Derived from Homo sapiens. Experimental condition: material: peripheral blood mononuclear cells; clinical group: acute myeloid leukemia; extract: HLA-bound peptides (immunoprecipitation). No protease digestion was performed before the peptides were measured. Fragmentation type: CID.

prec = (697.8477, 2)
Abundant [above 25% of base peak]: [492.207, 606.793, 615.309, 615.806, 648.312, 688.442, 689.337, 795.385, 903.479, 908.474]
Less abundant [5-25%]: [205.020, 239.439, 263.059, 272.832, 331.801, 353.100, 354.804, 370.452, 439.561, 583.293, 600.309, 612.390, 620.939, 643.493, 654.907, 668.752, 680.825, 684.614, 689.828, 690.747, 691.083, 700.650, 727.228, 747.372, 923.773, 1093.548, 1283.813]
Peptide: GPFGQIFRPDNF
Estimated confidence: high, 98%
Alternative assignments: none
Mods: none; Formula: C66H91N17O17; Share of listed intensity explained: 57%; Cleavages seen: 6 of 11; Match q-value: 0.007; Precursor neutral mass: 1393.681 Da
Explained peaks: [(492.207, "y4"), (583.293, "b6-17"), (600.309, "b6"), (606.793, "b11-17^2"), (615.309, "b11^2"), (615.806, "b11^2 13C"), (648.312, "y5"), (689.337, "prec-17^2"), (747.372, "b7"), (795.385, "y6"), (903.479, "b8"), (908.474, "y7"), (1093.548, "y9")]